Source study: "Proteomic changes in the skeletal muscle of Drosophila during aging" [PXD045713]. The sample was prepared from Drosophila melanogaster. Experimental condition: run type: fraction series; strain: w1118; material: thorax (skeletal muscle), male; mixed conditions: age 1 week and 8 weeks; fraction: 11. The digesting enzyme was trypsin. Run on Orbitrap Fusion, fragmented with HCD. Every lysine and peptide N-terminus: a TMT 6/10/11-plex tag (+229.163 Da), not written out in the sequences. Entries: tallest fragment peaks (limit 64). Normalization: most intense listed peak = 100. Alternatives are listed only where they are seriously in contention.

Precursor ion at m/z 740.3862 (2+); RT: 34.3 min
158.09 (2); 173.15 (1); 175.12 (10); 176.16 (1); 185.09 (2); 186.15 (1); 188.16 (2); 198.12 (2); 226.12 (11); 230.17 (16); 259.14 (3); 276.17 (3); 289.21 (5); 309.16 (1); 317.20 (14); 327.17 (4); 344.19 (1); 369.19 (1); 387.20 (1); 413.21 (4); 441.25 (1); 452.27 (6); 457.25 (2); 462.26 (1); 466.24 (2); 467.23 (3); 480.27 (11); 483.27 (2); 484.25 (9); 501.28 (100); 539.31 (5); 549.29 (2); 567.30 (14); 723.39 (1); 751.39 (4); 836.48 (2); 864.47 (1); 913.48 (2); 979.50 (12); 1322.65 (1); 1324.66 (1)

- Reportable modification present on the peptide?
  Negative.

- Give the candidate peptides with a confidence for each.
  SYSPSIDPQTR
How sure: high
Alternative assignments: -

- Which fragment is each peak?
  175.12,y1
276.17,y2
501.28,y4
913.48,y8
317.20,b1
480.27,b2
567.30,b3
751.39,b5
864.47,b6
979.50,b7
158.09,y1-NH3
259.14,y2-NH3
387.20,y3-NH3
483.27,y4-H2O
484.25,y4-NH3
462.26,b2-H2O
549.29,b3-H2O
289.21,a1
452.27,a2
539.31,a3
723.39,a5
836.48,a6
185.09,int(SP)
198.12,int(PQ-CO)
226.12,int(PQ)
309.16,int(PQT-H2O)
327.17,int(PQT)
413.21,int(PSID)
230.17,tag ion